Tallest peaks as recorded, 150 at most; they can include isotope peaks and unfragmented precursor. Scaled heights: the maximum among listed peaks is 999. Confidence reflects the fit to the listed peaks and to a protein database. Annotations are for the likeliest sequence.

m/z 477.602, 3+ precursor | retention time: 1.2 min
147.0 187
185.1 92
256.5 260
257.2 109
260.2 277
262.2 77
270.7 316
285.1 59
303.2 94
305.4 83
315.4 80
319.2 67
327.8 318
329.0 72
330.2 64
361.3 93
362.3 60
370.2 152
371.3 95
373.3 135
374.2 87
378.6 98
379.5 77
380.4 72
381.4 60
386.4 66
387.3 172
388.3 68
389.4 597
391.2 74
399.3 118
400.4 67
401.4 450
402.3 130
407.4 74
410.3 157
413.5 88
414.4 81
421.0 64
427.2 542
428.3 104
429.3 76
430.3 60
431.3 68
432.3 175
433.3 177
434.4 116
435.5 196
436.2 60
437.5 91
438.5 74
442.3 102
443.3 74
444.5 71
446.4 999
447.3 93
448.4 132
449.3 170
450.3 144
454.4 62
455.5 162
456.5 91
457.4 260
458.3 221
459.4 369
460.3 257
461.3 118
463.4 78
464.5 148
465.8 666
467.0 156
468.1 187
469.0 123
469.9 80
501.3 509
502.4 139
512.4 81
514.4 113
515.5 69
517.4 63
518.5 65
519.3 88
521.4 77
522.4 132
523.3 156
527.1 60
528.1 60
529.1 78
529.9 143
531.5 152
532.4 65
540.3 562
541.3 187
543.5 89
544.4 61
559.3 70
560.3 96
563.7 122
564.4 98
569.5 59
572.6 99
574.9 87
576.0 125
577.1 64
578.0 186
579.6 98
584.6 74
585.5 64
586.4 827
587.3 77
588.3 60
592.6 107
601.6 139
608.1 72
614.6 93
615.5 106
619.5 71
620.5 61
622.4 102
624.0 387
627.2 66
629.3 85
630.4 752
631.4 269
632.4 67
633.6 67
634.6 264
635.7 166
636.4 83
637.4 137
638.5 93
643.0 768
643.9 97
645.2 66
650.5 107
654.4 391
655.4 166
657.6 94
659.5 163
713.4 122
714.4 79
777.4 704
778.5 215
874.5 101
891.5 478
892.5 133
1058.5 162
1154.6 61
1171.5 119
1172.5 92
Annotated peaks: 147.0 y1+, 260.2 y2+, 373.3 y3+, 501.3 y4+, 630.4 y5+, 777.4 y6+, 389.4 y6++, 891.5 y7+, 446.4 y7++, 531.5 y9++, 624.0 y11++, 659.5 y12++, 185.1 b2+, 370.2 b4+, 427.2 b5+, 540.3 b6+, 270.7 b6++, 654.4 b7+, 327.8 b7++, 401.4 b8++, 465.8 b9++, 1058.5 b10+, 529.9 b10++, 1171.5 b11+, 586.4 b11++, 643.0 b12++, 636.4 b7-H2O+, 1154.6 b11-NH3+, 399.3 a5+, 428.3 b5+ isotope, 502.4 y4+ isotope, 541.3 b6+ isotope, 631.4 y5+ isotope, 655.4 b7+ isotope, 778.5 y6+ isotope, 892.5 y7+ isotope, 1172.5 b11+ isotope
Top hit: IAGQGLNFEQLLK
Reliability: high
PTMs: none
Molecular formula: C65H107N17O19
Matched intensity: 51%
Backbone bonds with an ion: 11 of 12
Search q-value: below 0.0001

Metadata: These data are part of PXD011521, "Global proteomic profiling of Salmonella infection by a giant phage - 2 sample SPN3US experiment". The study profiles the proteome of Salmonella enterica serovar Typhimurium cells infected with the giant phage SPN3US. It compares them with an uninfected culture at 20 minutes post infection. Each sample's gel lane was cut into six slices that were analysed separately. Peptides were generated by digestion with trypsin. The data come from LTQ Orbitrap Velos. Fragment tolerance: 0.5 m/z.